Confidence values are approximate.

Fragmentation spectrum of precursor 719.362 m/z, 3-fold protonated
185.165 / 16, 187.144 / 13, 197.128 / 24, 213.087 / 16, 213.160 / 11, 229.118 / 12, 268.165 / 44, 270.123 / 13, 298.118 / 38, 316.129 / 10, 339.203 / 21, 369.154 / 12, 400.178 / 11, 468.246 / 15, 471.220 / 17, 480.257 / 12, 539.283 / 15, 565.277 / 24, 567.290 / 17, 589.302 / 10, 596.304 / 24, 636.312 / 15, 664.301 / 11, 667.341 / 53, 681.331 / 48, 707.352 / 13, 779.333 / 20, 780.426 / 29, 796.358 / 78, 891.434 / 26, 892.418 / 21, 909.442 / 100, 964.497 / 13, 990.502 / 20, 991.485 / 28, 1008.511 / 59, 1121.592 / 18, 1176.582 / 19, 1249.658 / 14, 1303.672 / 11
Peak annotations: 909.442 -> y(8), 796.358 -> y(7), 1008.511 -> y(9), 681.331 -> y(6), 268.165 -> internal-APV, 298.118 -> b(2), 991.485 -> y(9)-NH3, 891.434 -> y(8)-H2O, 197.128 -> internal-PV, 565.277 -> b(5), 339.203 -> internal-APVA, 892.418 -> y(8)-NH3, 990.502 -> y(9)-H2O, 779.333 -> y(7)-NH3, 1121.592 -> y(10), 567.290 -> y(5), 185.165 -> internal-IV-CO, 539.283 -> internal-PVAAEA, 636.312 -> b(6), 468.246 -> internal-PVAAE, 1249.658 -> y(12), 707.352 -> b(7), 270.123 -> a(2), 229.118 -> internal-ID, 480.257 -> y(4), 369.154 -> b(3), 664.301 -> y(6)-NH3, 1303.672 -> y(13)-NH3, 213.160 -> internal-IV
Peptide call: (pyro)-EWAPVAAEAGAIVIDNSSAFR [45%]

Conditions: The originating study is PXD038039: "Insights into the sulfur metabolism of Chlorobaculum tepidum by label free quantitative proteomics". The biological source of the sample is Chlorobaculum tepidum TLS. Experimental condition: material: whole cell lysate; time: 40 hours post incubation. The proteins had been digested by trypsin. Fragmentation technique: HCD.